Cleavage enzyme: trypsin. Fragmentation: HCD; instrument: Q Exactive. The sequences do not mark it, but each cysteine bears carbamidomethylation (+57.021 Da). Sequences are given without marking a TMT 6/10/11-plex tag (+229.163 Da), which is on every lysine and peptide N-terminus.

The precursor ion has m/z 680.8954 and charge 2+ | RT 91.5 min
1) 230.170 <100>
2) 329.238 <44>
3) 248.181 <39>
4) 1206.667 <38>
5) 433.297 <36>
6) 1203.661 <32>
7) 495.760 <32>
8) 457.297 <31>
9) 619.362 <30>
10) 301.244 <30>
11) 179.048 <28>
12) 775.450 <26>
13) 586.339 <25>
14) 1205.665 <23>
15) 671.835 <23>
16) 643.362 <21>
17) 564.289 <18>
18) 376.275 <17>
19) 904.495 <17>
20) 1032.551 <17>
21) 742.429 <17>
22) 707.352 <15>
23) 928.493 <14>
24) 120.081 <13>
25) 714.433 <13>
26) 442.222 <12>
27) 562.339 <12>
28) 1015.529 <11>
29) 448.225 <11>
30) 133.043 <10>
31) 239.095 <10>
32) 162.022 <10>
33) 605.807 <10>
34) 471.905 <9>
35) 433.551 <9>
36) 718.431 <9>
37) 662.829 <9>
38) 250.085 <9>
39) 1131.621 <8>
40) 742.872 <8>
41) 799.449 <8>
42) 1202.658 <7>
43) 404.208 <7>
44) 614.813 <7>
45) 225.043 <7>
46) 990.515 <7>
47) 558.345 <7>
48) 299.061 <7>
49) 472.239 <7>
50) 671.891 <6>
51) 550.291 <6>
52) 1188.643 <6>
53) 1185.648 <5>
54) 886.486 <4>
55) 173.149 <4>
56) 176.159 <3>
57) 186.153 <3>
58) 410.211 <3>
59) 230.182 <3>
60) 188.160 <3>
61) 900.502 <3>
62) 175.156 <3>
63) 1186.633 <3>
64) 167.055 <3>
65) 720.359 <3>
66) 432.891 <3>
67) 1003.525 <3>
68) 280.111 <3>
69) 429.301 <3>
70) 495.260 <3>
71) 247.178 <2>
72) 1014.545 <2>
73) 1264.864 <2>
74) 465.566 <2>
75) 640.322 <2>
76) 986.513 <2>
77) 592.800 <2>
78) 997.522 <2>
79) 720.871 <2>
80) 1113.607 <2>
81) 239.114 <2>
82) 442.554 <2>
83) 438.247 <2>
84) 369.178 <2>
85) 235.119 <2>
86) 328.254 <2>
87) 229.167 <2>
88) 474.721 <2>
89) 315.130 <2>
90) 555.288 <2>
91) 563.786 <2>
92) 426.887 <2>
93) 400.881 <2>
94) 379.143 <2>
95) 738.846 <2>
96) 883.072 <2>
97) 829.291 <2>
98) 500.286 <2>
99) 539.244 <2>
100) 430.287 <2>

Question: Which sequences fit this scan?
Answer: VQEGVGEGK
Estimated confidence: 99%

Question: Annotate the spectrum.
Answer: 230.170 is cleaved tag | 329.238 is b(1) | 433.297 is y(2) | 457.297 is b(2) | 619.362 is y(4) | 301.244 is a(1) | 775.450 is y(6) | 586.339 is b(3) | 643.362 is b(4) | 376.275 is y(1) | 904.495 is y(7) | 1032.551 is y(8) | 742.429 is b(5) | 928.493 is b(7) | 714.433 is a(5) | 562.339 is y(3) | 1015.529 is y(8)-NH3 | 718.431 is y(5) | 799.449 is b(6) | 558.345 is a(3) | 671.891 is prec-H2O++ | 886.486 is y(7)-H2O | 900.502 is a(7) | 429.301 is a(2) | 1014.545 is y(8)-H2O | 315.130 is QEG internal

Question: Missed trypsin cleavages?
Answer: None were missed.

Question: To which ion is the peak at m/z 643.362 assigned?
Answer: m/z 643.362 is due to b(4), that is, the first 4 residues (VQEG), charge 1+.

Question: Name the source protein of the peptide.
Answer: Suppressor of SWI4 1 homolog (PPAN, Q9NQ55), residues 286 to 294.

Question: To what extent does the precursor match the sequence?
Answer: Calculated m/z: 680.8955; error: -0.1 ppm.